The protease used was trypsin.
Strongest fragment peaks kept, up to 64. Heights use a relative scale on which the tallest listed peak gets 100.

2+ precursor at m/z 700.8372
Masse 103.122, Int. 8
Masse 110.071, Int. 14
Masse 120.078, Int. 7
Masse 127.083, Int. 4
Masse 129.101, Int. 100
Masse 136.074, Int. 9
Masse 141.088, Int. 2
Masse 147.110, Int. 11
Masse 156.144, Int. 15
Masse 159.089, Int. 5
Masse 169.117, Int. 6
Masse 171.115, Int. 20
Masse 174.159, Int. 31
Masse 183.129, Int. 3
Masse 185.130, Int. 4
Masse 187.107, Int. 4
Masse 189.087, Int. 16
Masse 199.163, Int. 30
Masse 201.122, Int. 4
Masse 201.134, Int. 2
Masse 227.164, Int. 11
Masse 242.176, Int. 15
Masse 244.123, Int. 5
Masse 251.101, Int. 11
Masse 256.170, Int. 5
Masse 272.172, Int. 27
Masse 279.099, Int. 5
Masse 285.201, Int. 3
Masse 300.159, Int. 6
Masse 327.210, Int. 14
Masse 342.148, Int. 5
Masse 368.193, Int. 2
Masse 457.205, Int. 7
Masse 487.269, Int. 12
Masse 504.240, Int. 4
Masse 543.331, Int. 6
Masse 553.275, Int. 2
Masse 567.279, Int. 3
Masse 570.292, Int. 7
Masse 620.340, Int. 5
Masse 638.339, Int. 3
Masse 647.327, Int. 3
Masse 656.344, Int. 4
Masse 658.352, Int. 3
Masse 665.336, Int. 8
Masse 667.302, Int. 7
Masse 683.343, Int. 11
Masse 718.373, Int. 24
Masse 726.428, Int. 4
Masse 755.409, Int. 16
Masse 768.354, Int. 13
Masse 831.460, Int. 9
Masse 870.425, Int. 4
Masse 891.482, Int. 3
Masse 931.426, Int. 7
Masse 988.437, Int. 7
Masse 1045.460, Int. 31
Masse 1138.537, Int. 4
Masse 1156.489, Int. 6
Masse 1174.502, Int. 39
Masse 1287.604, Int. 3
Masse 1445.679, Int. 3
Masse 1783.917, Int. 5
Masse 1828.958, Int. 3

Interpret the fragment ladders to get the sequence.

The precursor is at m/z 700.8372, its charge is 2+, and its neutral mass is 1399.660 Da.

The y series goes from the C-terminus, and its starting value is water plus a proton (19.018):
y(n) 504.240: +485.222 = unidentified residues
y(n) 667.302: +163.062 = Y
y(n) 768.354: +101.052 = T
y(n) 931.426: +163.072 = Y
y(n) 988.437: +57.011 = G
y(n) 1045.460: +57.023 = G
y(n) 1174.502: +129.042 = E
y(n) 1287.604: +113.102 = L/I
Remainder from the last y ion to MH+: 113.06 = L/I

From these steps alone: LLEGGYTY[485.222 Da]. L = Leu or Ile.

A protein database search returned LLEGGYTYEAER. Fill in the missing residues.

485.222 = EAER (calculated 485.223)
Peptide mass: 1399.662 Da (calculated).

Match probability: 99%
Interpreted peaks: 136.07 imm Y | 457.21 y7-H2O²⁺ | 504.24 y4 | 667.30 y5 | 768.35 y6 | 931.43 y7 | 988.44 y8 | 1045.46 y9 | 1156.49 y10-H2O | 1174.50 y10 | 1287.60 y11